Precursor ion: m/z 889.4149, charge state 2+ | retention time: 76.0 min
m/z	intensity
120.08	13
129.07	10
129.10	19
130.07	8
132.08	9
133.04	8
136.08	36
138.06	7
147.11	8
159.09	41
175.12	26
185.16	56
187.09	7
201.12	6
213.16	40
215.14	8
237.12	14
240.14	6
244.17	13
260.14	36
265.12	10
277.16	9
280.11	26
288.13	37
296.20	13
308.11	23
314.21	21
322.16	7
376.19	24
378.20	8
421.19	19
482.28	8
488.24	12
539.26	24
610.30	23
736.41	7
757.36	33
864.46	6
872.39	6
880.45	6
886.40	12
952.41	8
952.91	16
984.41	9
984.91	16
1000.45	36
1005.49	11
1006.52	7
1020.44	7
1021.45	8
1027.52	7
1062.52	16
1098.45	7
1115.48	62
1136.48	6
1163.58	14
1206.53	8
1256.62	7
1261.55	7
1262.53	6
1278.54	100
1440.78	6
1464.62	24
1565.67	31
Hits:
1. LVTWYDNEFAYSNR | 0.99
Formula: C82H112N20O25
Calculated mass: 1776.8107 Da
Precursor mass error: +2.5 ppm
Explained intensity: 63%
Backbone bonds with an ion: 10 of 13
Ion assignments:
1278.54  y10
1115.48  y9
185.16  a2
159.09  W immonium
213.16  b2
288.13  int TW
1000.45  y8
136.08  Y immonium
260.14  int TW-28
757.36  y6
1565.67  y12
175.12  y1
1464.62  y11
539.26  y4
376.19  y3
610.30  y5
314.21  b3
120.08  F immonium
296.20  b3-18
482.28  b4-18
1021.45  b8
1098.45  y9-17
201.12  int VT

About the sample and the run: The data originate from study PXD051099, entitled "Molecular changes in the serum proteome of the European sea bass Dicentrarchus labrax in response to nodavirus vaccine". The origin of the sample is Dicentrarchus labrax. The sample: material: blood serum. For digestion, trypsin was used. Data acquired on Orbitrap Exploris 480.